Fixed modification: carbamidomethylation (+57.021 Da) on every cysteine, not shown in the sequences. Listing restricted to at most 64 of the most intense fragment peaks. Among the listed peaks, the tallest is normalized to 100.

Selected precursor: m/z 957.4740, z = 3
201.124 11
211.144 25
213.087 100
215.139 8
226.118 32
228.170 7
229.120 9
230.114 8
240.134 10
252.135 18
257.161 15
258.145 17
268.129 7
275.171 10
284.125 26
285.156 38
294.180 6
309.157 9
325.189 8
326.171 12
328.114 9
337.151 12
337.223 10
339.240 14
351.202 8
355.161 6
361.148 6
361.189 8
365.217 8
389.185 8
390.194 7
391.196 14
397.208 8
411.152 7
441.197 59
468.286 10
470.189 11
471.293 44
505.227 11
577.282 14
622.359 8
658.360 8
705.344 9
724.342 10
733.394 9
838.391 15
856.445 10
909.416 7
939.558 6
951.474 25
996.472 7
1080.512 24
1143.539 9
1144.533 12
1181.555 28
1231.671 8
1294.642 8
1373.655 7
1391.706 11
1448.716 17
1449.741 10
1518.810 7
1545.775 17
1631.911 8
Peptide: ADPDAPLKEPGAYPGPLTELNFWSER
P(correct): 98%
Runners-up: none
Formula: C131H192N32O41; Error: +2.7 ppm; Intensity explained: 37%; Backbone bonds with an ion: 13 of 25; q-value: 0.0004; Neutral mass: 2869.400 Da; Stretches of unproven order: A1-P3, D4-A5, P6-Y13, S24-R26
Annotation: [(226.118, "internal PGA"), (252.135, "internal PGP"), (284.125, "b3"), (328.114, "internal DPD"), (339.240, "internal PLK"), (355.161, "internal EPGA"), (365.217, "internal PGPL"), (389.185, "internal PGAY"), (391.196, "y3"), (397.208, "internal DAPL"), (468.286, "internal PLKE"), (470.189, "b5"), (577.282, "y4"), (622.359, "internal PDAPLK"), (724.342, "y5"), (838.391, "y6"), (951.474, "y7"), (1080.512, "y8"), (1181.555, "y9"), (1294.642, "y10"), (1391.706, "y11"), (1448.716, "y12"), (1545.775, "y13")]

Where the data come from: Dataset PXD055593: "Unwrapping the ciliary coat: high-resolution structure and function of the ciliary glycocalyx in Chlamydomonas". Sample source (organism): Chlamydomonas reinhardtii. The peptides result from digestion with trypsin. The fragmentation method was HCD, and the measurements were made on Q Exactive HF.